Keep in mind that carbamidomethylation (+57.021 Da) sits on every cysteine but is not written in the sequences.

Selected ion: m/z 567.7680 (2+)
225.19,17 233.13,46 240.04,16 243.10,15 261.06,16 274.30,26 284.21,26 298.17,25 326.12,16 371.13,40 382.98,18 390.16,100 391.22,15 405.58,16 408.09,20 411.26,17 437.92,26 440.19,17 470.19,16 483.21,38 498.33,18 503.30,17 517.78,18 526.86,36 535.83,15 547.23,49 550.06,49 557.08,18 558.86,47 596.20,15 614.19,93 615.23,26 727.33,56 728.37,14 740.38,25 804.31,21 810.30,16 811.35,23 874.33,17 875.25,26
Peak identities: {"a2": 233.13, "b2-H2O": 243.10, "b2": 261.06, "y2": 284.21, "y3": 371.13, "b3": 408.09, "y8++": 437.92, "y4": 470.19, "y9++": 503.30, "precursor-H2O++": 558.86, "y6": 614.19, "y6 isotope": 615.23, "y7": 727.33, "y7 isotope": 728.37, "y8": 874.33}
Candidates:
  EMM[+15.9949]LGSVSHK (0.99)
Molecular formula: C46H79N13O16S2
Monoisotopic mass: 1133.5209 Da
Cleavages seen: 7 of 9
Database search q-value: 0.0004
Taxon: Bacillus subtilis
Precursor neutral mass: 1133.521 Da
Order not shown by the fragments: G5-S6, H9-K10

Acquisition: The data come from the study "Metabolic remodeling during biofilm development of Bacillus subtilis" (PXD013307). Species: Bacillus subtilis subsp. subtilis NCIB 3610 = ATCC 6051 = DSM 10. Recorded for this sample: strain: NCIB 3610; material: pellicle biofilm cells; time: 28 h. Peptides were produced with trypsin as the protease. Fragmentation type: HCD. Expect fragment mass errors of up to 0.5 m/z.